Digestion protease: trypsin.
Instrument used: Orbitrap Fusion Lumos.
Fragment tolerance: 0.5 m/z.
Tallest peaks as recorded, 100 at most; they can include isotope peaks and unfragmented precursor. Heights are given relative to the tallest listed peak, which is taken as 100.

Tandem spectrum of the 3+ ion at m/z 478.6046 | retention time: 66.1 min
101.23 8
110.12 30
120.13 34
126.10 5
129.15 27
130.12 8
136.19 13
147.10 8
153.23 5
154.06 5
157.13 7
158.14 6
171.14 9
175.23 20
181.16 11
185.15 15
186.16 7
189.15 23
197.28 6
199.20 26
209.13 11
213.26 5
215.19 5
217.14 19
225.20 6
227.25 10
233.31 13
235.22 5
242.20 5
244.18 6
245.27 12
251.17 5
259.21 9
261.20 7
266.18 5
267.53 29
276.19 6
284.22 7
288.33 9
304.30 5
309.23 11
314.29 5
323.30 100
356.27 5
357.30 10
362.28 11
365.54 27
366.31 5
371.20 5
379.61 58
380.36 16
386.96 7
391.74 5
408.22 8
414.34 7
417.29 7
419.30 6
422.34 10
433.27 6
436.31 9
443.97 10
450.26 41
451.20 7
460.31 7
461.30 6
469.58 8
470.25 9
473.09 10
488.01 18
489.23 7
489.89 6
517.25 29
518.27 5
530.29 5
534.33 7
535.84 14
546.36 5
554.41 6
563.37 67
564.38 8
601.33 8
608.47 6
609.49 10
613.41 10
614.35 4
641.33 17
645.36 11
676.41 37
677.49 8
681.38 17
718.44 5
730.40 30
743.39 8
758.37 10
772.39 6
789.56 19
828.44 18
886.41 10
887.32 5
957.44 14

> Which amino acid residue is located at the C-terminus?
Arginine, R.

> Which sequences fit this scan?
#1 HEIHQLILAGFR (confidence 99%)

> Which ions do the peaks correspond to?
y1	175.23
y4	450.26
y5	563.37
y6	676.41
y7	789.56
b4	517.25
b4++	259.21
b5	645.36
b5++	323.30
b6	758.37
b6++	379.61
b7++	436.31
b3-H2O or y3-NH3	362.28
imm. H	110.12
imm. F	120.13
y4 isotope	451.20
b4 isotope	518.27
y5 isotope	564.38
y6 isotope	677.49